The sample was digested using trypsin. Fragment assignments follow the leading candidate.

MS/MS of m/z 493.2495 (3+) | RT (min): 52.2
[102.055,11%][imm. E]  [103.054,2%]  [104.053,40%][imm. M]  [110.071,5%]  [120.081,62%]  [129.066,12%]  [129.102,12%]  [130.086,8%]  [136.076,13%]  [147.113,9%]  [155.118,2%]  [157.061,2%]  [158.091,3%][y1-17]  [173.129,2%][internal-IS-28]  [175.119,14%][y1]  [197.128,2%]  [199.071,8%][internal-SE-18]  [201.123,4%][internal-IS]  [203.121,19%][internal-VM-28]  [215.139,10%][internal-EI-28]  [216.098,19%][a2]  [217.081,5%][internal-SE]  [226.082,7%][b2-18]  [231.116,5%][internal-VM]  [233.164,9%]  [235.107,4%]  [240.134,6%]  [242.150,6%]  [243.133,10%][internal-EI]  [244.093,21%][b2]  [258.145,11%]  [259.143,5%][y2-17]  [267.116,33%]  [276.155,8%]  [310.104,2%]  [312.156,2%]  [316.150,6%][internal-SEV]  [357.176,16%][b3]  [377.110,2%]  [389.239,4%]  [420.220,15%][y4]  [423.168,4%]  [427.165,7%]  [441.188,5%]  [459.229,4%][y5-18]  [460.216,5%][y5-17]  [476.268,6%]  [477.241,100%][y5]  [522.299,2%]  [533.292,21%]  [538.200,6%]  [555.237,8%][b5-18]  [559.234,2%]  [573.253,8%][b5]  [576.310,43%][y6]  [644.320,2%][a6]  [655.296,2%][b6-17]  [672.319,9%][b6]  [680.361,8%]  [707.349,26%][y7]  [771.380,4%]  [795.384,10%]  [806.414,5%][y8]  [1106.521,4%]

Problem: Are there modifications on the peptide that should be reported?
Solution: None to report.

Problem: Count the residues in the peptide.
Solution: Residues: 14.

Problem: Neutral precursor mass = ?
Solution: 1476.727 Da, which is the difference m/z − 1.00728 multiplied by 3.

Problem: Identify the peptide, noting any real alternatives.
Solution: NEISEVVMVGGSTR (confidence 99%)

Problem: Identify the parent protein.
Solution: Chaperone protein DnaK (dnaK, P55994, Helicobacter pylori), residues 326 to 339.

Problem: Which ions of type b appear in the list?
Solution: b2, b3, b5 and b6.

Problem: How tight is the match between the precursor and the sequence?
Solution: Expected m/z 493.2487; deviation +1.6 ppm.

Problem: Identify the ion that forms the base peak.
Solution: The ion y5 gives the peak at m/z 477.241; it corresponds to the last 5 residues (GGSTR), charge 1+.